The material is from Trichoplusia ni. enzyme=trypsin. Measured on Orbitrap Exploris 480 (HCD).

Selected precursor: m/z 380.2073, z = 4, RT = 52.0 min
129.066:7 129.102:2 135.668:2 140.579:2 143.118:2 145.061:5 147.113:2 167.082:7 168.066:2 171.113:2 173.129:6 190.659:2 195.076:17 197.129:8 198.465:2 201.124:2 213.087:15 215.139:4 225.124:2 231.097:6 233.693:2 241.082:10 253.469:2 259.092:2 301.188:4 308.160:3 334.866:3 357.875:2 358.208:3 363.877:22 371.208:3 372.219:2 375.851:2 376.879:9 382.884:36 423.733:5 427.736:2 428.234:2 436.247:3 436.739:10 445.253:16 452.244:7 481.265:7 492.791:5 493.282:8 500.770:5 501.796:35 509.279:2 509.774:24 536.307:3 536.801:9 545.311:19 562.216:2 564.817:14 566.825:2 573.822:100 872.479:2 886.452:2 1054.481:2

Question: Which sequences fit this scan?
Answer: EELGSIERFRGPK
Confidence in the match: 99%

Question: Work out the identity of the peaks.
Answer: 147.113 is y1 | 301.188 is y3 | 445.253 is y7++ | 501.796 is y8++ | 334.866 is y8+++ | 545.311 is y9++ | 363.877 is y9+++ | 573.822 is y10++ | 382.884 is y10+++ | 259.092 is b2 | 129.102 is y1-H2O | 372.219 is y6-NH3++ | 872.479 is y7-NH3 | 436.247 is y7-H2O++ | 436.739 is y7-NH3++ | 492.791 is y8-H2O++ | 493.282 is y8-NH3++ | 536.307 is y9-H2O++ | 536.801 is y9-NH3++ | 564.817 is y10-H2O++ | 241.082 is b2-H2O | 231.097 is a2 | 143.118 is internal LG-CO | 145.061 is internal GS | 171.113 is internal LG | 173.129 is internal SI-CO | 201.124 is internal SI